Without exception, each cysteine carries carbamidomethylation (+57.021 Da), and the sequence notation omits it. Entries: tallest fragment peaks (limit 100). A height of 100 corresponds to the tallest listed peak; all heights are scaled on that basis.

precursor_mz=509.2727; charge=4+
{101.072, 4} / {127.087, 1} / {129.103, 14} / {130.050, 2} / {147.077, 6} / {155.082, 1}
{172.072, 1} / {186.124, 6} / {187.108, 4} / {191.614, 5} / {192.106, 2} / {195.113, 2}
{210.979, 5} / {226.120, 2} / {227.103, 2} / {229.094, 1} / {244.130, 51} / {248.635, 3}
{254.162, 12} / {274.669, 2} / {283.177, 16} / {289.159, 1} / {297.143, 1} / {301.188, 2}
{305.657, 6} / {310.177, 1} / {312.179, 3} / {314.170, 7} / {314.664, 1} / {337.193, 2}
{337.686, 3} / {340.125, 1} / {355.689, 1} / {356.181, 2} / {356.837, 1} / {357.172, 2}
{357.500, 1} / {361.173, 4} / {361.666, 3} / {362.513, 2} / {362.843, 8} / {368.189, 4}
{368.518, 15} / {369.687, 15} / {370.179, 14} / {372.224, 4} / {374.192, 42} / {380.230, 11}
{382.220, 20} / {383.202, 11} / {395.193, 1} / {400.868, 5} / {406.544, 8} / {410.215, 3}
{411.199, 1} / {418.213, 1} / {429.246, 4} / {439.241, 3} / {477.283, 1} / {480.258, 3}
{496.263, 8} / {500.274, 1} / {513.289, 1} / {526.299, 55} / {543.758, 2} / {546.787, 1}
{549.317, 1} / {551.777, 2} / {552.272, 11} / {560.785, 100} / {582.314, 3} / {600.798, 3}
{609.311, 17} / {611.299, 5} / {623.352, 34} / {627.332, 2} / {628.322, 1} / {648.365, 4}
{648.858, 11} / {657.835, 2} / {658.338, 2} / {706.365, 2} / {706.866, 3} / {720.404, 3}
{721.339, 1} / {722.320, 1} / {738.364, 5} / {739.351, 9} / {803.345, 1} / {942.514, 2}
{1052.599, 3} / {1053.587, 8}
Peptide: RPQGGNQPQ(deam)RPPPPPGKPQ, probability 50%; alternatively RPQGGNQ(deam)PQRPPPPPGKPQ, probability 25%; alternatively RPQGGN(deam)QPQRPPPPPGKPQ, probability 25%
Same sequence; the site is what is uncertain.
Neutral mass: 2033.062 Da
Matched peaks for the leading candidate: 147.077 [y1], 244.130 [y2], 372.224 [y3], 429.246 [y4], 526.299 [y5], 623.352 [y6], 312.179 [y6++], 720.404 [y7], 648.858 [y12++], 254.162 [b2], 382.220 [b3], 191.614 [b3++], 439.241 [b4], 496.263 [b5], 248.635 [b5++], 305.657 [b6++], 738.364 [b7], 369.687 [b7++], 418.213 [b8++], 560.785 [b10++], 374.192 [b10+++], 609.311 [b11++], 406.544 [b11+++], 657.835 [b12++], 706.365 [b13++], 130.050 [y1-NH3], 226.120 [y2-H2O], 227.103 [y2-NH3], 1053.587 [y10-NH3], 297.143 [b6-NH3++], 721.339 [b7-NH3], 361.173 [b7-NH3++], 551.777 [b10-H2O++], 552.272 [b10-NH3++], 600.798 [b11-NH3++], 127.087 [PG-CO internal], 155.082 [PG internal], 172.072 [GN internal], 186.124 [GK internal], 195.113 [PP internal], 229.094 [GGN internal], 283.177 [PGK internal], 380.230 [PPGK internal], 383.202 [PQ(deam)R internal], 477.283 [PPPGK internal], 480.258 [PQ(deam)RP internal], 101.072 [Q immonium], 658.338 [b12++ iso1], 706.866 [b13++ iso1]

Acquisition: The sample originates from Homo sapiens. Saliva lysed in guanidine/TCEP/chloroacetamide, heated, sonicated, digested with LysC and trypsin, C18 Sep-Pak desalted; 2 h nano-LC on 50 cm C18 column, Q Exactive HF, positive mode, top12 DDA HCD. The sample: material: stimulated saliva; extract: LysC and trypsin digest; method: nano-LC C18 reversed phase, Q Exactive HF, top12 DDA HCD. Fragmentation type: HCD.